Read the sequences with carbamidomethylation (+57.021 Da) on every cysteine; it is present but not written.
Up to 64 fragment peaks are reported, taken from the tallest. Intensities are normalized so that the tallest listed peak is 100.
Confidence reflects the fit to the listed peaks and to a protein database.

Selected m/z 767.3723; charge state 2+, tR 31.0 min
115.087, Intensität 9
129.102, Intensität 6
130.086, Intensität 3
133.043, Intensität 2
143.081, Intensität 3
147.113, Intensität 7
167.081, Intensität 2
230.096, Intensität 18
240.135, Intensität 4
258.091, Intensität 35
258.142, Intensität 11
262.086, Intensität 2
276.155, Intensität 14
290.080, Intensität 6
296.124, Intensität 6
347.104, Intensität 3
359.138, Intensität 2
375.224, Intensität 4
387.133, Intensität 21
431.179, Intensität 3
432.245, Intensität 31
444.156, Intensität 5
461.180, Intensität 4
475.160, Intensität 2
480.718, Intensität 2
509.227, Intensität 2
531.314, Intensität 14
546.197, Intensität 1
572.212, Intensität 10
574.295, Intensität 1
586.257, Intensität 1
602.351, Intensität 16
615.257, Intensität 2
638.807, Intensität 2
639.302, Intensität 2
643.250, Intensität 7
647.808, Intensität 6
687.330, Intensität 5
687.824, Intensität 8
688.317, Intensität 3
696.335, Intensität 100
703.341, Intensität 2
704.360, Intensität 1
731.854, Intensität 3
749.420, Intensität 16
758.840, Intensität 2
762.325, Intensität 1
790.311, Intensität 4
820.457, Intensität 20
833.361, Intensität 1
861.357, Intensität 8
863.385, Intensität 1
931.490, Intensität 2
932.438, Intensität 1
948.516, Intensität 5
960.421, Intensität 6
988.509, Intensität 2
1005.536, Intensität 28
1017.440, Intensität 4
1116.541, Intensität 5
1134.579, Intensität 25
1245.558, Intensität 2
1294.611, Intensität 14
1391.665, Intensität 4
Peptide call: AAPCEGQAFAVGVEK
Confidence: high, 99%
Modified residues: only the fixed ones | Elemental formula: C66H104N18O22S | Theoretical neutral mass: 1532.7293 Da | Precursor error: +0.5 ppm | Explained intensity: 87% | Stretches of unproven order: none
Fragment assignments:
147.113,y1
276.155,y2
375.224,y3
432.245,y4
531.314,y5
602.351,y6
749.420,y7
820.457,y8
948.516,y9
1005.536,y10
1134.579,y11
1294.611,y12
647.808,y12^2+
1391.665,y13
696.335,y13^2+
731.854,y14^2+
143.081,b2
240.135,b3
129.102,y1-H2O
130.086,y1-NH3
258.142,y2-H2O
931.490,y9-NH3
988.509,y10-NH3
638.807,y12-H2O^2+
687.330,y13-H2O^2+
687.824,y13-NH3^2+
115.087,a2
230.096,PC-CO internal
258.091,PC internal
262.086,CE-CO internal
290.080,CE internal
347.104,CEG internal
387.133,PCE internal
444.156,PCEG internal
475.160,CEGQ internal
572.212,PCEGQ internal
643.250,PCEGQA internal
133.043,immonium C(cam)
639.302,y12-H2O^2+ iso1

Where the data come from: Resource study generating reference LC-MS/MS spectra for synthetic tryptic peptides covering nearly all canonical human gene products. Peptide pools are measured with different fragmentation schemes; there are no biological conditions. Conditions of this sample: run type: standard. Fragmentation was carried out by HCD. Source: synthetic peptides.